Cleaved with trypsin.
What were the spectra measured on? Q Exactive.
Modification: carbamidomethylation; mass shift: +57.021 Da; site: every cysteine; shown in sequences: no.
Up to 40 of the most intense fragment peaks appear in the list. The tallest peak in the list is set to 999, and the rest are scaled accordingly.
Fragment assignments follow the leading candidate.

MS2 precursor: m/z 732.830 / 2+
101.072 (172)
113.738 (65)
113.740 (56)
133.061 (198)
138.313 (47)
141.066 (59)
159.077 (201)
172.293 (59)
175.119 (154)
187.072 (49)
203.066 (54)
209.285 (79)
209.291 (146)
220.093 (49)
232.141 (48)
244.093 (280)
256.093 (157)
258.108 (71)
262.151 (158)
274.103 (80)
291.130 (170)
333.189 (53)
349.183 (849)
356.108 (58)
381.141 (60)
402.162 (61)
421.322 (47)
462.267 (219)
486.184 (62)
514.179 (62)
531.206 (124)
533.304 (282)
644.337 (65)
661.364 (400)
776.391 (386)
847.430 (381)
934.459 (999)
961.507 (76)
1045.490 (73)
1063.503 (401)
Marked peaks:
175.119,y1
262.151,y2
349.183,y3
462.267,y4
533.304,y5
661.364,y6
776.391,y7
847.430,y8
934.459,y9
1063.503,y10
159.077,b2
274.103,b3
402.162,b4
531.206,b5
644.337,y6-NH3
1045.490,y10-H2O
141.066,b2-H2O
256.093,b3-H2O
514.179,b5-NH3
187.072,int AD
203.066,int SD
244.093,int DQ
258.108,int QE
101.072,imm(Q)
Peptide call: ASDQESADQAISSR
Estimated confidence: 99%
Next best: n/a
Chemical formula: C56H93N19O27; Calculated mass: 1463.6488 Da; Matched intensity: 82%; Backbone bonds with an ion: 12 of 13; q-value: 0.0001; Order taken from the database: A1-S2